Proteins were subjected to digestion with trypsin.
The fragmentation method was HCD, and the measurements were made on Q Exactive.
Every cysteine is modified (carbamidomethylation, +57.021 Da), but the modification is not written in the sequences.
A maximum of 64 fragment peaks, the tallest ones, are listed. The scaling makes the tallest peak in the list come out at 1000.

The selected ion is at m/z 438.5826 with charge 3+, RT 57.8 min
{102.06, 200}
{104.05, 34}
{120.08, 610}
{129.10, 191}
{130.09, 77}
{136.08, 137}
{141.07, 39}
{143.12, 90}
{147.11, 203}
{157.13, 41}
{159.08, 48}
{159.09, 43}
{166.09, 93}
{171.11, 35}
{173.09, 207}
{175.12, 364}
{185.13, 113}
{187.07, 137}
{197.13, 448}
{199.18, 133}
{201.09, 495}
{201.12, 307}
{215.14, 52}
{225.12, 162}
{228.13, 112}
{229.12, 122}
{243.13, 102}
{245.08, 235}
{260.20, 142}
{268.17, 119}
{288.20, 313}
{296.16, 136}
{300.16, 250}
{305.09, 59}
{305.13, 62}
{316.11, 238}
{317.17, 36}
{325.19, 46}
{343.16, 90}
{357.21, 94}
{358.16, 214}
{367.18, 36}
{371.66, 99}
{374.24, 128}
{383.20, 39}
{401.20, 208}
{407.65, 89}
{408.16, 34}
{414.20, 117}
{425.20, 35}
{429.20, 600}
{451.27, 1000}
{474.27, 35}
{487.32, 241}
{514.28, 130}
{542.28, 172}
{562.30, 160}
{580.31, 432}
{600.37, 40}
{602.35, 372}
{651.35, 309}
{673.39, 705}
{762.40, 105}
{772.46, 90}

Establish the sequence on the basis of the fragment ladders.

Charge 3+ and m/z 438.5826 put the neutral mass of the precursor at 1312.726 Da.

y ions, from the C-terminus, starting at water plus a proton (19.018):
y1 147.11: +128.09 = K
y2 260.20: +113.09 = L/I
y3 374.24: +114.04 = N
y4 487.32: +113.08 = L/I
y5 602.35: +115.03 = D
y6 673.39: +71.04 = A
y7 772.46: +99.07 = V
From the end of the y ladder to the whole peptide (MH+): 541.27 = a stretch of undetermined residues

With a proton (1.007) as the starting point, the b ladder from the N-terminus reads:
b2 185.13: +184.12 = perhaps A + L/I (order unknown)
b3 300.16: +115.03 = D
b4 429.20: +129.04 = E
b5 542.28: +113.08 = L/I

Sequence with mass gaps: <gap 184.12>DELVADLNLK. L is written for L/I.

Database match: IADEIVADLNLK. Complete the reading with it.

Gap 184.12 -> IA (184.121)
The whole peptide comes to 1312.724 Da, against 1312.726 measured.

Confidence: 99%
What each peak is: {"102.06": "imm. E", "129.10": "y1-H2O", "130.09": "y1-NH3", "147.11": "y1", "157.13": "a2", "185.13": "b2", "260.20": "y2", "300.16": "b3", "316.11": "internal ADE", "343.16": "internal DLN", "357.21": "y3-NH3", "358.16": "internal DEI", "374.24": "y3", "401.20": "a4", "414.20": "internal ADLN", "429.20": "b4", "487.32": "y4", "514.28": "a5", "542.28": "b5", "602.35": "y5", "673.39": "y6", "772.46": "y7"}